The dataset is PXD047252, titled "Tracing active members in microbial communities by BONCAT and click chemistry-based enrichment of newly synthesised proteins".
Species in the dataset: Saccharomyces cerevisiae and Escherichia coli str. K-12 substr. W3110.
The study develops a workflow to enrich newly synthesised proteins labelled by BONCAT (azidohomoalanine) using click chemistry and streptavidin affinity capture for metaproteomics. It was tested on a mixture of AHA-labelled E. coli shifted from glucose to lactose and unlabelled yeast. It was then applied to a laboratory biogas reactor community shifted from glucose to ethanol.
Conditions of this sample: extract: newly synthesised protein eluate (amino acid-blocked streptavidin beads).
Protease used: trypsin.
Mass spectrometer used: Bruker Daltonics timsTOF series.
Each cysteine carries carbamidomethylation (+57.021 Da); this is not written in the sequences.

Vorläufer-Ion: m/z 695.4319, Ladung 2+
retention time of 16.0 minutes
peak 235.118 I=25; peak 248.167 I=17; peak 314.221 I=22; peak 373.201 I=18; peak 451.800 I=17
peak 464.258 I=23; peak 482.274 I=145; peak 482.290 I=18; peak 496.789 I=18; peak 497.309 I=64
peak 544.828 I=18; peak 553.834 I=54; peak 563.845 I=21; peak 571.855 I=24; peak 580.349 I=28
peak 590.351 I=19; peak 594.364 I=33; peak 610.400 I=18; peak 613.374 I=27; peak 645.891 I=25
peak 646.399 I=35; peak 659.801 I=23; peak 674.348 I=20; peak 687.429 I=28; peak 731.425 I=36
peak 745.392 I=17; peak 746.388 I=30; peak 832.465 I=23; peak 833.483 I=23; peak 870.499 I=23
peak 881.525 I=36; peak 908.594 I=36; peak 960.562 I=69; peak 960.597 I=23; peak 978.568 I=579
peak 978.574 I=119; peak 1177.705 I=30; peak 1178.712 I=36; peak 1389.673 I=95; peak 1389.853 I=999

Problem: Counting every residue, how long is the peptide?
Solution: 13 residues in total.

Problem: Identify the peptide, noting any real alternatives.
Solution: {"VLAKPGTIKPHTK": 0.99}

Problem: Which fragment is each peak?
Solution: y4 (482.274); y8 (881.525); y9 (978.574); y10^2+ (553.834); y11 (1177.705); y12^2+ (645.891); b9 (908.594); b11^2+ (571.855); y4-18 (464.258); y9-18 (960.562); y10-18^2+ (544.828); y11-18^2+ (580.349); b12-18^2+ (613.374); p (1389.853); internal PGTIK (497.309); internal PGTIKP (594.364); y11 isotope (1178.712)

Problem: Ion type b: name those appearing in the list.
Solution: b9 and b11.